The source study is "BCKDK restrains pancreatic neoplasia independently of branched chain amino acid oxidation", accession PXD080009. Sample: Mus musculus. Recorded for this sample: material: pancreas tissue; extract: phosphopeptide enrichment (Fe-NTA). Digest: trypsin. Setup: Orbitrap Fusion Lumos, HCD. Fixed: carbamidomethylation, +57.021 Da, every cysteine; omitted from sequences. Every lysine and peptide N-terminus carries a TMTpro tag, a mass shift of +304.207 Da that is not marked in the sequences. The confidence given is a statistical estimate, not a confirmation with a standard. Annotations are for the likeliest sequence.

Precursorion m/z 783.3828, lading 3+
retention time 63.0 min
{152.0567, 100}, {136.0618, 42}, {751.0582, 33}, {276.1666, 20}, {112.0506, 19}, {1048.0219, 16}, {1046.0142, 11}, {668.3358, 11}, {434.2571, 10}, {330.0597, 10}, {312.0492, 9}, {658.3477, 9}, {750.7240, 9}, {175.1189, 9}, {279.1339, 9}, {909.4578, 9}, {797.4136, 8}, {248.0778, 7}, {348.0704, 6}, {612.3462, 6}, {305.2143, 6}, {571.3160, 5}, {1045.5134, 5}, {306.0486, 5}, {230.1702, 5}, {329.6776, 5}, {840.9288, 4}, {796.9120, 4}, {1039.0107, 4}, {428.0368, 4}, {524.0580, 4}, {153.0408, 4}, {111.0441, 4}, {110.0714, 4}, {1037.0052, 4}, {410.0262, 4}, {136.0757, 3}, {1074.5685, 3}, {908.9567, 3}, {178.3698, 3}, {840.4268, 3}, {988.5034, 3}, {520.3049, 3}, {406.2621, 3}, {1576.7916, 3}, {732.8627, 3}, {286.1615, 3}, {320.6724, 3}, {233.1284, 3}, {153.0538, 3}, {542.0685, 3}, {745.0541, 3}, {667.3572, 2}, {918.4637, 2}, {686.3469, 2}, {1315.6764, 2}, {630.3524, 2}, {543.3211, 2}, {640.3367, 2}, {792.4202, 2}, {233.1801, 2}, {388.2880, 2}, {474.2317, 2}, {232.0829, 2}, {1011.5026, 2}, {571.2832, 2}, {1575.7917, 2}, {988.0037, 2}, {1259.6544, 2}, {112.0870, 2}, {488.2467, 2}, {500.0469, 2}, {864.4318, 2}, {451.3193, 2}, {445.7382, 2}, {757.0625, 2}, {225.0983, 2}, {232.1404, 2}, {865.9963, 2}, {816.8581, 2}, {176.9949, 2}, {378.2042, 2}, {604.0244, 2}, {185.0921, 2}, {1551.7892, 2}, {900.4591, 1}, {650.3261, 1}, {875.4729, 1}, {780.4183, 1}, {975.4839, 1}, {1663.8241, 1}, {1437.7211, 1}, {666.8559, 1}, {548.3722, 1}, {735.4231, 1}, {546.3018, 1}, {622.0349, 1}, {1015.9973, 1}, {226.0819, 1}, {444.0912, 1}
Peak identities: 110.0714 -> imm(H) | 112.0870 -> imm(R-NH3) | 136.0757 -> imm(Y) | 175.1189 -> y1 | 276.1666 -> y2 | 286.1615 -> b2 2+ | 305.2143 -> intact tag | 320.6724 -> b3-H2O 2+ | 329.6776 -> b3 2+ | 378.2042 -> b4 2+ | 406.2621 -> a1 | 434.2571 -> b1 | 474.2317 -> y4-H3PO4 | 488.2467 -> b6 2+ | 543.3211 -> a2 | 546.3018 -> y10-H3PO4 2+ | 571.2832 -> y5-H3PO4 | 571.3160 -> b2 | 630.3524 -> a3 | 640.3367 -> b3-H2O | 658.3477 -> b3 | 666.8559 -> y13-H3PO4 2+ | 668.3358 -> y6-H3PO4 | 750.7240 -> precursor-H3PO4 3+ | 796.9120 -> y15-H3PO4 2+ | 797.4136 -> y15-H3PO4 2+ isotope | 840.4268 -> y16-H3PO4 2+ | 840.9288 -> y16-H3PO4 2+ isotope | 900.4591 -> b5-H2O | 908.9567 -> y17-H3PO4 2+ | 918.4637 -> b5 | 975.4839 -> b6 | 988.0037 -> b16-H3PO4 2+ | 988.5034 -> b16-H3PO4 2+ isotope
Shortlist:
* EHSPYGPSPLGRPPS(+79.97)ETR	very likely, 90%
* EHSPYGPS(+79.97)PLGRPPSETR	long shot, 10%
The fragments leave the site open.
Formula: C93[13C]7H156N27[15N]2O34P; Mass error: -0.7 ppm; Bond coverage: 8 of 17; Protein match: Melanoma inhibitory activity protein 2 (Mia2, Q91ZV0); Measured neutral mass: 2347.127 Da